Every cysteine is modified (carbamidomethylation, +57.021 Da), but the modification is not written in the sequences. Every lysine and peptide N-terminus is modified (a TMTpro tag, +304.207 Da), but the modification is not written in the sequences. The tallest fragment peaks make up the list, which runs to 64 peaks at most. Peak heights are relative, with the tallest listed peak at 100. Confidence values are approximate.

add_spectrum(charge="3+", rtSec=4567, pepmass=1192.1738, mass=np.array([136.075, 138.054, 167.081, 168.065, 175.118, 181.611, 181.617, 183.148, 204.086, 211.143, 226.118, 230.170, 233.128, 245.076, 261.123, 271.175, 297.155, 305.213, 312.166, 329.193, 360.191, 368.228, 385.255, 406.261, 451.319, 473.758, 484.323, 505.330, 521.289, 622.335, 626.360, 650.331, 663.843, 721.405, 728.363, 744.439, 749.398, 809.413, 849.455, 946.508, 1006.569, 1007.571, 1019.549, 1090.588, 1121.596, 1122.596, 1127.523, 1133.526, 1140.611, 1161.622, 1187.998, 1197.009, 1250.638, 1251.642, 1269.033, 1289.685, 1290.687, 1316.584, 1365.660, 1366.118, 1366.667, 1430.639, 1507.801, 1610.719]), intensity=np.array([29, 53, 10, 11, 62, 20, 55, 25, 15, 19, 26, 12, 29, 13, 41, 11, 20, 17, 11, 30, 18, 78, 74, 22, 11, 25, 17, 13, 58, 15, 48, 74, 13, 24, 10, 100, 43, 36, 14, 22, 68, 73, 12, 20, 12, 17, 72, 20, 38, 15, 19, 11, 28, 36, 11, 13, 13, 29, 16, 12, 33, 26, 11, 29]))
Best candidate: TDEVPAGGS[+79.9663]RS[+79.9663]EAEDEDDEDYVPYVPLR (90%)
PTMs: phosphorylation on S9 and phosphorylation on S11 | Calculated monoisotopic mass: 3573.5034 Da | Precursor error: -1.1 ppm | Intensity explained: 48% | Cleavages seen: 12 of 27 | Observed mass: 3573.500 Da | Residues whose order the peaks leave open: P5-D17, Y21-V22, P23-Y24, P26-L27
Assignments:
| m/z | ion |
|---|---|
| 175.118 | y1 |
| 385.255 | y3 |
| 484.323 | y4 |
| 744.439 | y6 |
| 1006.569 | y8 |
| 1121.596 | y9 |
| 1250.638 | y10 |
| 1365.660 | y11 |
| 406.261 | b1 |
| 521.289 | b2 |
| 650.331 | b3 |
| 749.398 | b4 |
| 271.175 | y2-NH3 |
| 368.228 | y3-NH3 |
| 622.335 | a3 |
| 721.405 | a4 |
| 226.118 | internal-PAG |
| 360.191 | internal-YVP |
| 136.075 | imm(Y) |
| 305.213 | cleaved tag |
| 1007.571 | y8 isotope |
| 1251.642 | y10 isotope |

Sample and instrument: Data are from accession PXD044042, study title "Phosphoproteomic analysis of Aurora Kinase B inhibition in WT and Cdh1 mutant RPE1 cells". Sample organism: Homo sapiens. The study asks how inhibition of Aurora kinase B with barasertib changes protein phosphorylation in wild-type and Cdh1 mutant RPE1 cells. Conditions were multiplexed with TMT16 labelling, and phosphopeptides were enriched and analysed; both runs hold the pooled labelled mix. Sample details: strain: RPE1; material: cells; tmt mix: wild type and Cdh1 mutant, barasertib and untreated. Proteolysis was carried out with trypsin. Fragmentation: HCD; instrument: Orbitrap Eclipse.